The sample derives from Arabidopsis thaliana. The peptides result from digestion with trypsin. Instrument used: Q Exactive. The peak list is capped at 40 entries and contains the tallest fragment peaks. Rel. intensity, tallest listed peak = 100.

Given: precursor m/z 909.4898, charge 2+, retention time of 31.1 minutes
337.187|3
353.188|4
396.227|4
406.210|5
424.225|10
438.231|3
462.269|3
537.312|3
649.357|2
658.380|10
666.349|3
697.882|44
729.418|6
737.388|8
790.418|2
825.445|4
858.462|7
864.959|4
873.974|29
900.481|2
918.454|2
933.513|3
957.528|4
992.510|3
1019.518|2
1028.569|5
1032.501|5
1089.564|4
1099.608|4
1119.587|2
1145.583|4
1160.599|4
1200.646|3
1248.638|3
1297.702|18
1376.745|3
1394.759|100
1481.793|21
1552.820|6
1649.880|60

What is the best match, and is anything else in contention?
{"APPASPPTAAVEAPVSVEK": "99%"}

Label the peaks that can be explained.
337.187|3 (b(4))
353.188|4 (?)
396.227|4 (a(5))
406.210|5 (b(5)-H2O)
424.225|10 (b(5))
438.231|3 (?)
462.269|3 (?)
537.312|3 (?)
649.357|2 (y(13) 2+)
658.380|10 (y(6))
666.349|3 (?)
697.882|44 (y(14) 2+)
729.418|6 (y(7))
737.388|8 (?)
790.418|2 (b(9))
825.445|4 (y(17) 2+)
858.462|7 (y(8))
864.959|4 (y(18)-H2O 2+)
873.974|29 (y(18) 2+)
900.481|2 (p-H2O 2+)
918.454|2 (?)
933.513|3 (?)
957.528|4 (y(9))
992.510|3 (?)
1019.518|2 (?)
1028.569|5 (y(10))
1032.501|5 (?)
1089.564|4 (b(12))
1099.608|4 (y(11))
1119.587|2 (?)
1145.583|4 (?)
1160.599|4 (b(13))
1200.646|3 (y(12))
1248.638|3 (?)
1297.702|18 (y(13))
1376.745|3 (y(14)-H2O)
1394.759|100 (y(14))
1481.793|21 (y(15))
1552.820|6 (y(16))
1649.880|60 (y(17))

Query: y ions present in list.
y6, y7, y8, y9, y10, y11, y12, y13, y14, y15, y16, y17 and y18.

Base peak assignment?
It is y(14) at m/z 1394.759: the last 14 residues (PPTAAVEAPVSVEK), charge 1+.